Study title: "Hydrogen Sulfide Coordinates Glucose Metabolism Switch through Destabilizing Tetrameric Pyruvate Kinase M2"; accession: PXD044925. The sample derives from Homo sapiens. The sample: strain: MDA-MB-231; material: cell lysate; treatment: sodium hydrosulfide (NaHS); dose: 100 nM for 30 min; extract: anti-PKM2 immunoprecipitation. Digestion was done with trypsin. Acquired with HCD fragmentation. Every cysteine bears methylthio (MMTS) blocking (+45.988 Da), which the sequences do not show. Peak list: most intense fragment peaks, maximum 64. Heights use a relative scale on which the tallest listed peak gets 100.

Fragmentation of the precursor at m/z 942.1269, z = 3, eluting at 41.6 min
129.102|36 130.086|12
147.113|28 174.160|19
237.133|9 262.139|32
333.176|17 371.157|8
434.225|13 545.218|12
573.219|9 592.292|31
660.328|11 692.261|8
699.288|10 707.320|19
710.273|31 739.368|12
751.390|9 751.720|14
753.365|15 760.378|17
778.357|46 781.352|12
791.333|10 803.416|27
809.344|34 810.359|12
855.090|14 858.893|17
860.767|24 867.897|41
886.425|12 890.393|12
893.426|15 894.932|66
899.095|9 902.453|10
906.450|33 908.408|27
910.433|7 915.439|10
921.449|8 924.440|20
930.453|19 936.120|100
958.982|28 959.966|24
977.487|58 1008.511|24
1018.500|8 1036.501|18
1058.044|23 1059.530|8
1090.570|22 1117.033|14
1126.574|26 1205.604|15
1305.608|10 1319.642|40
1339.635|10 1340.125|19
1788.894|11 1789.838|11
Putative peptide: EDGN(+0.98)GVHVVKPGDTVNDIAKAN(+0.98)GTTADK
Match probability: 0.90
Molecular formula: C117H190N34O47 | Error: +2.3 ppm | Bond coverage: 19 of 27 | Neutral mass: 2823.359 Da | Residues the ladder does not order: E1-D2, G3-V6, P11-D13, T14-V15, G23-T24
Assignments: y_1-H2O+ at 129.102, y_1-NH3+ at 130.086, y_1+ at 147.113, VH internal at 237.133, y_2+ at 262.139, y_3+ at 333.176, PGDT internal at 371.157, y_4+ at 434.225, a_6+ at 545.218, b_6+ at 573.219, y_6+ at 592.292, y_13++ at 660.328, b_7-H2O+ at 692.261, y_7+ at 707.320, b_7+ at 710.273, b_15++ at 753.365, y_15++ at 760.378, y_8+ at 778.357, a_8+ at 781.352, b_8-H2O+ at 791.333, b_8+ at 809.344, b_17-H2O++ at 858.893, y_26+++ at 860.767, b_17++ at 867.897, y_18-NH3++ at 886.425, b_9-H2O+ at 890.393, y_18++ at 894.932, y_9+ at 906.450, b_9+ at 908.408, b_18-H2O++ at 915.439, b_18++ at 924.440, parent-H2O+++ at 936.120, y_19++ at 958.982, b_19++ at 959.966, y_10+ at 977.487, y_20++ at 1008.511, b_10-H2O+ at 1018.500, b_10+ at 1036.501, y_21++ at 1058.044, b_21++ at 1059.530, y_11+ at 1090.570, b_22++ at 1117.033, y_22++ at 1126.574, y_12+ at 1205.604, b_13+ at 1305.608, y_13+ at 1319.642, b_27++ at 1339.635, b_27++ isotope at 1340.125